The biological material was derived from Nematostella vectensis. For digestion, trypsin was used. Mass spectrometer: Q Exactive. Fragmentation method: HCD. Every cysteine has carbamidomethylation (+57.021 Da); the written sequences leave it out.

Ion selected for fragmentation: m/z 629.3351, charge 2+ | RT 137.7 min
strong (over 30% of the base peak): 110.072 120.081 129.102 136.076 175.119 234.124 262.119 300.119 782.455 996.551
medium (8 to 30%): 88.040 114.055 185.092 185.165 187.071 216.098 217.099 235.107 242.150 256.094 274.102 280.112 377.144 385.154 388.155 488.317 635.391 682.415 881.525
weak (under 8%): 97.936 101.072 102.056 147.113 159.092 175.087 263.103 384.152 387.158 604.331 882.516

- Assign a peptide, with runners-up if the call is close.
  NFDVFFSLIR 99%

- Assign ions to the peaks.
  imm(D) (88.040); imm(F) (120.081); y(1) (175.119); internal FS-H2O (217.099); a(2) (234.124); internal FS (235.107); b(2) (262.119); internal FD (263.103); b(3) (377.144); y(4) (488.317); y(5) (635.391); y(6) (782.455); y(7) (881.525); y(8) (996.551)

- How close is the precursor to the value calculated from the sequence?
  Taking 629.3350 as the calculated m/z, the error equals +0.2 ppm.

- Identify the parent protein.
  Condensin complex subunit 1 (NEMVEDRAFT_v1g10271, A7SNA1), residues 55 to 64.

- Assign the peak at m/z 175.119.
  The ion y(1) gives the peak at m/z 175.119; it corresponds to the last residue (R), charge 1+.

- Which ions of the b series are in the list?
  b2 and b3.